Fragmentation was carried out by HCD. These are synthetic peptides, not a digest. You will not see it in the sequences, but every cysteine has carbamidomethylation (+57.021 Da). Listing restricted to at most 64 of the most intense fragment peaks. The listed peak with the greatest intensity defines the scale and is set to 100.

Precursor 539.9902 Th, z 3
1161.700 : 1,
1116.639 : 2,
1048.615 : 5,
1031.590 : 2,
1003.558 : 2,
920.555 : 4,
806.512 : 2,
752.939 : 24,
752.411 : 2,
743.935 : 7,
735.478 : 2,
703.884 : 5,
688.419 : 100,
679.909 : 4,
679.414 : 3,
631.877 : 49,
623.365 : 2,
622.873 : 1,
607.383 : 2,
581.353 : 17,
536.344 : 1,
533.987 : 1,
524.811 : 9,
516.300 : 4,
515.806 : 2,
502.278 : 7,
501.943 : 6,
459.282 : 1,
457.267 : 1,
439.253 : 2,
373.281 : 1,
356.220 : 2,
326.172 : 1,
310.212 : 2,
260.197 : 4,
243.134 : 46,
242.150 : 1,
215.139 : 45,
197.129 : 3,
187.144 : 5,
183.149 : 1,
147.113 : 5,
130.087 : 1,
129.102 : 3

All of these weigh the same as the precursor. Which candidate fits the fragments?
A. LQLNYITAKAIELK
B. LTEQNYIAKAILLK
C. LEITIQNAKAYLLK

Option: C; peptide: LEITIQNAKAYLLK. Matched b and y fragment ions: 5 for A, 6 for B and 19 for C.

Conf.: 0.99
Peaks accounted for: 688.42: y12++; 631.88: y11++; 243.13: b2; 215.14: a2; 752.94: y13++; 581.35: y10++; 524.81: y9++; 743.94: y13-H2O++; 147.11: y1; 187.14: y3++; 1048.62: y9; 516.30: y9-NH3++; 920.56: y8; 679.91: y12-NH3++; 260.20: y2; 679.41: y12-H2O++; 129.10: y1-H2O; 607.38: y5; 735.48: y6; 623.37: y11-NH3++; 356.22: b3; 806.51: y7; 439.25: b4-H2O; 1031.59: y9-NH3; 533.99: precursor-H2O+++; 130.09: y1-NH3; 1161.70: y10; 457.27: b4; 373.28: y3; 622.87: y11-H2O++; 242.15: int(IQ); 459.28: y12+++; 536.34: y4